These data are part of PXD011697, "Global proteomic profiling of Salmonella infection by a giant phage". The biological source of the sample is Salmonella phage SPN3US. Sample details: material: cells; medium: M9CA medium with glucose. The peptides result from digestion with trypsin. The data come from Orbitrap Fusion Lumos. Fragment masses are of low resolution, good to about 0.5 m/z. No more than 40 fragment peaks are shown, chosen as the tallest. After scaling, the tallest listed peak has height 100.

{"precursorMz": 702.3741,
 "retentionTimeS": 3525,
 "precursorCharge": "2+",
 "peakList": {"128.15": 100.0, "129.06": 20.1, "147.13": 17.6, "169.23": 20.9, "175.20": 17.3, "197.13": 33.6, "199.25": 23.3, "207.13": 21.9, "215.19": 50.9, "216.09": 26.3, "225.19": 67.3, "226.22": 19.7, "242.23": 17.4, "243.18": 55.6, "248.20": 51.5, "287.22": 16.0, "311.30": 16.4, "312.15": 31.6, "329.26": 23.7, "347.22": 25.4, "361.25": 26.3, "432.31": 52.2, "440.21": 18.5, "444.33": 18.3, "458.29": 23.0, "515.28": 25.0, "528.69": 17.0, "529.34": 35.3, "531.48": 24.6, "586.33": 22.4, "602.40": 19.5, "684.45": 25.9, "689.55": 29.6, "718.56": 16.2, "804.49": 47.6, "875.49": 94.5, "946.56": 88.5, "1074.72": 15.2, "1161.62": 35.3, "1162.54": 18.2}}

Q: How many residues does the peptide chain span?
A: Length: 13 residues.

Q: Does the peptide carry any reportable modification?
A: No modifications to list.

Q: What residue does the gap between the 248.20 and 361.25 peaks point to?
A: A gap of 113.05 fits leucine or isoleucine (L/I), residue mass 113.08.

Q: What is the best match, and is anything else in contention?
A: KSAGIEEKEALTQ
Assignment confidence: 0.99

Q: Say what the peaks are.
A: 432.31: y4, 248.20: y2, 689.55: y6, 361.25: y3, 199.25: b2-NH3, 586.33: b6, 440.21: b5-NH3, 147.13: y1, 287.22: b3